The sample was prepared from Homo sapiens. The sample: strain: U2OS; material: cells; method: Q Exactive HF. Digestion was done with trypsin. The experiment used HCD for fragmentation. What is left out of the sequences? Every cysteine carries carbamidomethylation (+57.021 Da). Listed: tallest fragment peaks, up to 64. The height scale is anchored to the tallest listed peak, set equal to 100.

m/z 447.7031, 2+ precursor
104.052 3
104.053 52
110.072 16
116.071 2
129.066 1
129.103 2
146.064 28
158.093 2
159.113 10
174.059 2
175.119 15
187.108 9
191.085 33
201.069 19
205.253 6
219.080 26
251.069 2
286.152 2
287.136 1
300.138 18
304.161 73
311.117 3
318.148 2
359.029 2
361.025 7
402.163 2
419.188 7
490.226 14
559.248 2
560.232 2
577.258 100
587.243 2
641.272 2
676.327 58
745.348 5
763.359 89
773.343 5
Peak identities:
mz,ion
175.119,y1
304.161,y2
419.188,y3
490.226,y4
577.258,y5
676.327,y6
763.359,y7
219.080,b2
318.148,b3
158.093,y1-NH3
286.152,y2-H2O
287.136,y2-NH3
402.163,y3-NH3
559.248,y5-H2O
560.232,y5-NH3
745.348,y7-H2O
201.069,b2-H2O
300.138,b3-H2O
191.085,a2
159.113,internal SV-CO
187.108,internal SV
104.053,immonium M
Interpretation: MSVSADER
Confidence: 99%
Other possibilities: nothing close
Formula: C34H59N11O15S; Error: +0.4 ppm; Explained intensity: 87%; Cleavages seen: 7 of 7; Source protein: Zinc finger and BTB domain-containing protein 1 (ZBTB1, Q9Y2K1); Position in protein: 392-399; Species: Homo sapiens